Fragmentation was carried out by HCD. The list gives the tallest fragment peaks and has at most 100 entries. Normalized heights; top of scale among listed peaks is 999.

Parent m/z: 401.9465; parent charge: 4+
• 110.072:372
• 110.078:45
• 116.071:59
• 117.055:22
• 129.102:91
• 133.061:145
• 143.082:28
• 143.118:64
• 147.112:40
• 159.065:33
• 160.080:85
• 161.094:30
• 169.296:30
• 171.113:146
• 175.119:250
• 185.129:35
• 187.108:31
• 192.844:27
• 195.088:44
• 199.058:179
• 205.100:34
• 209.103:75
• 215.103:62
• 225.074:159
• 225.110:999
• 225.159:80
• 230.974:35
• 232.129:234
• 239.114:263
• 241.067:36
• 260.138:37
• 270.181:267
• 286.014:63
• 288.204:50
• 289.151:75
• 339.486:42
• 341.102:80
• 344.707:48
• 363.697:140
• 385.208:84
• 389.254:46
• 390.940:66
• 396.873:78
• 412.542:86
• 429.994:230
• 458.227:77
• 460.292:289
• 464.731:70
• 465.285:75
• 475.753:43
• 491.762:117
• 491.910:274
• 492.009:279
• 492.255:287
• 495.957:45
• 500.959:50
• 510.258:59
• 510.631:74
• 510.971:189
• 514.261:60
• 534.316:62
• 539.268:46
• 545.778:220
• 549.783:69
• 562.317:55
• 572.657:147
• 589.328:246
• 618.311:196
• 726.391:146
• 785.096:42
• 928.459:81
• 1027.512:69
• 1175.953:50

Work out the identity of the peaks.
175.119 = y1 +R, 288.204 = y2 +L, 389.254 = y3 +T, 460.292 = y4 +A, 589.328 = y5 +E, 726.391 = y6 +H, 363.697 = y6++, 928.459 = y8 +SD, 464.731 = y8++, 1027.512 = y9 +V, 514.261 = y9++, 549.783 = y10++ +A, 618.311 = y11++ +H, 412.542 = y11+++, 458.227 = y12+++ +H, 491.910 = y13+++ +T, 339.486 = b9+++, 205.100 = a2, 110.072 = imm H

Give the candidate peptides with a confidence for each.
MTHHAVSDHEATLR
Conf.: near certain
Alternatives: none found

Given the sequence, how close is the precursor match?
The expected m/z is 401.9454, making the error +2.7 ppm.

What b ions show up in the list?
b9.